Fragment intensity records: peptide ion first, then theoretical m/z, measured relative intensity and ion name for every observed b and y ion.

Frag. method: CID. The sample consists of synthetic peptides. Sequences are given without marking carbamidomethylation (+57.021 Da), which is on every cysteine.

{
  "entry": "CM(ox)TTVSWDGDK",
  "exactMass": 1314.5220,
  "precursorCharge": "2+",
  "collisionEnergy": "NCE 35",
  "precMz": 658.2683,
  "mz": [707.299, 1008.463, 806.368, 620.267, 907.416, 308.073, 997.375, 319.161, 609.237, 434.188, 409.121, 510.169, 1169.424, 262.140, 696.269, 504.735, 403.688, 454.211, 578.253, 882.348, 1155.499],
  "intensity": [100, 68, 38, 36, 35, 24, 20, 18, 15, 12, 10, 8, 7, 4, 4, 3, 2, 2, 2, 2, 1],
  "assignment": ["y6", "y9", "y7", "y5", "y8", "b2", "b8", "y3", "b5", "y4", "b3", "b4", "b10", "y2", "b6", "y9^2", "y7^2", "y8^2", "y10^2", "b7", "y10"]
}

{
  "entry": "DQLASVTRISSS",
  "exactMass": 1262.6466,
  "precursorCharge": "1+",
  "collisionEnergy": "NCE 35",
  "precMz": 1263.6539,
  "mz": [1148.627, 1158.611, 871.463, 1020.568, 836.447, 907.484, 1071.579, 749.415, 984.547],
  "intensity": [100, 8, 6, 3, 2, 2, 2, 1, 1],
  "assignment": ["y11", "b11", "b8", "y10", "y8", "y9", "b10", "y7", "b9"]
}

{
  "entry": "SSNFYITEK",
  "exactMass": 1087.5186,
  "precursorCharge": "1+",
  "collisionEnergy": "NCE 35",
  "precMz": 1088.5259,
  "mz": [490.287, 377.203, 653.350, 599.246, 712.330, 942.420, 800.419, 914.462, 813.378, 436.183, 1001.494],
  "intensity": [100, 96, 91, 62, 62, 53, 50, 49, 41, 32, 6],
  "assignment": ["y4", "y3", "y5", "b5", "b6", "b8", "y6", "y7", "b7", "b4", "y8"]
}

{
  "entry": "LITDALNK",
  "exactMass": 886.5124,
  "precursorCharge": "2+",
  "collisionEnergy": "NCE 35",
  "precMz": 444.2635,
  "mz": [774.436, 627.371, 227.175, 374.240, 661.352, 261.156, 514.287, 741.414],
  "intensity": [100, 83, 67, 67, 67, 50, 50, 17],
  "assignment": ["y7", "b6", "b2", "y3", "y6", "y2", "b5", "b7"]
}

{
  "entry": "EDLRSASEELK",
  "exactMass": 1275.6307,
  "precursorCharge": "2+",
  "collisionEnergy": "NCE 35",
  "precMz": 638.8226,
  "mz": [516.788, 1017.448, 260.197, 1130.532, 574.301, 888.406, 389.239, 763.383],
  "intensity": [100, 16, 7, 7, 4, 4, 2, 2],
  "assignment": ["y9^2", "b9", "y2", "b10", "y10^2", "b8", "y3", "y7"]
}

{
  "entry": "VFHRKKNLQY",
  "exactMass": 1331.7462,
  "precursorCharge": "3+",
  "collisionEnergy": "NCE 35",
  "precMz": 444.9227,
  "mz": [576.343, 543.812, 384.203, 617.346, 182.081, 423.224, 512.314, 247.144, 397.232, 475.283],
  "intensity": [100, 25, 18, 17, 16, 9, 7, 5, 2, 2],
  "assignment": ["b9^2", "y8^2", "b3", "y9^2", "y1", "y3", "b8^2", "b2", "y6^2", "y7^2"]
}

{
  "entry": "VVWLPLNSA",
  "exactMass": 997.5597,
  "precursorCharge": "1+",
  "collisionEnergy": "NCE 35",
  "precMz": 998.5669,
  "mz": [501.267, 909.519, 822.487, 800.430, 614.351, 708.444, 498.307, 595.360, 385.223, 899.499],
  "intensity": [100, 29, 24, 22, 20, 10, 7, 4, 3, 1],
  "assignment": ["y5", "b8", "b7", "y7", "y6", "b6", "b4", "b5", "b3", "y8"]
}

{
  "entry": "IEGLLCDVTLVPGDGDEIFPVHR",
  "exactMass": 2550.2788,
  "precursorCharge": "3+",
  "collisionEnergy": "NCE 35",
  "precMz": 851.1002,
  "mz": [669.826, 1070.031, 1013.489, 1155.083, 719.360, 1338.644, 1213.650, 826.426, 508.299, 933.473, 655.367, 1114.581, 775.902, 875.960, 413.239, 801.381, 900.450, 1126.573, 300.155, 897.494, 1001.497, 1189.091, 768.452, 1219.605, 526.324, 535.275, 686.354, 1012.521, 1437.712, 312.178, 592.788, 621.299, 1241.591, 243.134, 411.246, 449.251],
  "intensity": [100, 96, 94, 82, 39, 39, 33, 32, 25, 20, 18, 17, 14, 10, 9, 9, 8, 8, 6, 6, 6, 6, 5, 5, 4, 3, 3, 3, 3, 2, 2, 2, 2, 1, 1, 1],
  "assignment": ["y12^2", "y19^2", "y18^2", "y21^2", "y13^2", "y12", "b11", "y15^2", "y4", "y17^2", "y5", "b10", "y14^2", "y16^2", "b4", "b7", "b8", "y20^2", "b3", "y7", "b9", "b22^2", "y6", "y22^2", "b5", "y9^2", "b6", "y8", "y13", "y2", "y10^2", "y11^2", "y11", "b2", "y3", "y7^2"]
}

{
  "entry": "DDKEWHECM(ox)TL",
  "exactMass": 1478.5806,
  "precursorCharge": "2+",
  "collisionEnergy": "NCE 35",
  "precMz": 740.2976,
  "mz": [674.278, 682.784, 811.337, 806.317, 625.271, 940.380, 624.226, 992.396, 540.216, 488.199, 1121.439, 1100.410, 470.693, 550.709, 669.258, 1247.446, 359.156, 380.185, 233.150],
  "intensity": [100, 100, 86, 84, 68, 64, 39, 39, 25, 23, 23, 20, 16, 14, 14, 9, 7, 7, 5],
  "assignment": ["b5", "y10^2", "b6", "y6", "y9^2", "b7", "b9^2", "y7", "y4", "b4", "y8", "b8", "b7^2", "b8^2", "y5", "b9", "b3", "y3", "y2"]
}

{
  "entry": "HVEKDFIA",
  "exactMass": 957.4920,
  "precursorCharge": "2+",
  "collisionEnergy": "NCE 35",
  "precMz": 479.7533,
  "mz": [435.229, 722.372, 237.135, 609.299, 378.687, 756.367, 821.440, 494.272, 203.139, 361.690, 366.177, 869.452, 593.329],
  "intensity": [100, 31, 20, 13, 11, 10, 10, 6, 4, 4, 4, 3, 1],
  "assignment": ["b7^2", "y6", "b2", "b5", "b6^2", "b6", "y7", "b4", "y2", "y6^2", "b3", "b7", "y5"]
}